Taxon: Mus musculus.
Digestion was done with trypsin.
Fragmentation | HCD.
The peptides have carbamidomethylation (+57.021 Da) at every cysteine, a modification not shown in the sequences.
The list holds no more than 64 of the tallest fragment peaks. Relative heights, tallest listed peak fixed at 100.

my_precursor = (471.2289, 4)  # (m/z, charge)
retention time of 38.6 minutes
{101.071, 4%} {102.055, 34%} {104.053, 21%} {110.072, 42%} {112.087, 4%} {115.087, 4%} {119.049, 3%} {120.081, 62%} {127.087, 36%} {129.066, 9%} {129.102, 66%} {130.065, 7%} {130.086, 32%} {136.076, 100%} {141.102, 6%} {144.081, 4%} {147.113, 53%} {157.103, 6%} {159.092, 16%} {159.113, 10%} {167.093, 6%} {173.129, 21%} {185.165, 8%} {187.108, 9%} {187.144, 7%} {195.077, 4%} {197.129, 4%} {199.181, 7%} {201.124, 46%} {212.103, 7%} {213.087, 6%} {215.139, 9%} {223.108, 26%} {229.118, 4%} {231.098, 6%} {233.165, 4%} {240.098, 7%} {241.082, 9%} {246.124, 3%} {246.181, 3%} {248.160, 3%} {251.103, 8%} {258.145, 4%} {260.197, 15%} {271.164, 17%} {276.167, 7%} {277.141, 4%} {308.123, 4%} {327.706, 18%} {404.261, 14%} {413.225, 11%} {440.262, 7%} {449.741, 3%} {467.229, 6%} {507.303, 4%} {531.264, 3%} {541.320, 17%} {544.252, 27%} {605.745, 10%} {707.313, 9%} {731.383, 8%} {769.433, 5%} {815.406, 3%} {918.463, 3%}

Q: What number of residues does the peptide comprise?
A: Peptide length = 14 residues.

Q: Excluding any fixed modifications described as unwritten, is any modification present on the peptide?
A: Nope.

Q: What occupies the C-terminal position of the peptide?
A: Residue: lysine (K).

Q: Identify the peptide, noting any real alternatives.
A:
* QEFRYMEEDLHRTK [very strong]

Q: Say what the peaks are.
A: 101.071 -> a1; 102.055 -> Imm-E; 104.053 -> Imm-M; 110.072 -> Imm-H; 112.087 -> Imm-R-NH3; 120.081 -> Imm-F; 129.102 -> y1-H2O; 130.086 -> y1-NH3; 136.076 -> Imm-Y; 147.113 -> y1; 201.124 -> DL-CO internal; 229.118 -> DL internal; 240.098 -> b2-H2O; 241.082 -> b2-NH3; 248.160 -> y2; 271.164 -> y4^2; 327.706 -> y5^2; 404.261 -> y3; 449.741 -> y7^2; 541.320 -> y4; 544.252 -> b4-NH3; 605.745 -> b9-H2O^2; 707.313 -> b5-NH3; 769.433 -> y6

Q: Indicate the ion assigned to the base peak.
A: m/z 136.076 represents Imm-Y, namely the immonium ion of tyrosine.

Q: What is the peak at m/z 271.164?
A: The peak at m/z 271.164 comes from y4^2, that is, the last 4 residues (HRTK), charge 2+.